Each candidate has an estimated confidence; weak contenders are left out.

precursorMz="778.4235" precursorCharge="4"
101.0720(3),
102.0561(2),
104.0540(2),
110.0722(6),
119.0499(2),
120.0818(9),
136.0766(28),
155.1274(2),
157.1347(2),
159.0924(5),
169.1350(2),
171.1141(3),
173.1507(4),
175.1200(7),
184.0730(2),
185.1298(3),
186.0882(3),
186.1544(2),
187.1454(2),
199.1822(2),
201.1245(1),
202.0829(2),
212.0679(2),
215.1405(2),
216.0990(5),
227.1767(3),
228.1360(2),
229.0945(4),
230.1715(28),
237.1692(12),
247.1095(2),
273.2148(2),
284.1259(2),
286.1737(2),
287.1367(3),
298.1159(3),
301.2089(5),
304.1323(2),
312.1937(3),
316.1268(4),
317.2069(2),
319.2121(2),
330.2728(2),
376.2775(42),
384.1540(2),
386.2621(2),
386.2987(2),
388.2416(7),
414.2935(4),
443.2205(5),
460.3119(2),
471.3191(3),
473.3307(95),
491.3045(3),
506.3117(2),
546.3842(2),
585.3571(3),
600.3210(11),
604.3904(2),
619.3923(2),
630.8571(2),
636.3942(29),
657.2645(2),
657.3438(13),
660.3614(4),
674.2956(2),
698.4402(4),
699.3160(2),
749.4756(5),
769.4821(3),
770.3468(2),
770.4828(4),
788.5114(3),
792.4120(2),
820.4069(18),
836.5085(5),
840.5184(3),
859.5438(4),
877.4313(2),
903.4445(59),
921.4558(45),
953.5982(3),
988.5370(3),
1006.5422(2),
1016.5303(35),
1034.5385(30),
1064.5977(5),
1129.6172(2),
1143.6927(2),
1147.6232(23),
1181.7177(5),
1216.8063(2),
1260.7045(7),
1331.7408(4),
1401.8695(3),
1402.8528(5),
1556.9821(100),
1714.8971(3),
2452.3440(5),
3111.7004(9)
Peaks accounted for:
- y2, 473.3307
- b7-H2O, 903.4445
- b7, 921.4558
- y1, 376.2775
- b8-H2O, 1016.5303
- b8, 1034.5385
- y3, 636.3942
- immonium Y, 136.0766
- whole tag, 230.1715
- b9, 1147.6232
- b6, 820.4069
- b5, 657.3438
- y2^2+, 237.1692
- b4, 600.3210
- b10, 1260.7045
- b2, 388.2416
- y7, 1064.5977
- int. NT, 216.0990
- y4, 749.4756
- y5, 836.5085
- int. NNS, 316.1268
- int. NN, 229.0945
- b11, 1331.7408
- int. AN, 186.0882
- int. LL, 227.1767
- int. NNS-H2O, 298.1159
- int. ANT, 287.1367
- int. LA, 185.1298
- immonium Q, 101.0720
- b15-NH3, 1714.8971
- b1, 317.2069
- int. APD, 284.1259
- int. IN, 228.1360
- immonium M, 104.0540
- b9-H2O, 1129.6172
- int. LL-CO, 199.1822
- a6, 792.4120
- int. TL, 215.1405
- int. NS-H2O, 184.0730
- a8, 1006.5422
- int. LA-CO, 157.1347
- int. TL-CO, 187.1454
- int. NS, 202.0829
- int. SL, 201.1245
Match: (+229.16)-SAPDGYTLLLANTGQMAINNSLYPK(+229.16) (confidence 0.99)
Chemical formula: C133[13C]8H226N32[15N]2O42S | Mass error: +4.0 ppm | Bond coverage: 16 of 24 | Species: Cupriavidus necator | Neutral mass: 3109.665 Da | Order not fixed by the main ion series: P3-D4, N12-I18

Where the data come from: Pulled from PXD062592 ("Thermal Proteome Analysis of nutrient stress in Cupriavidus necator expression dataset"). The sample analysed here came from Cupriavidus necator H16. The sample: strain: H16; material: cells. The sample was digested using trypsin. Data acquired on Q Exactive. The peak lists were processed by MaxQuant, which moves fragments of known charge to their 1+ m/z.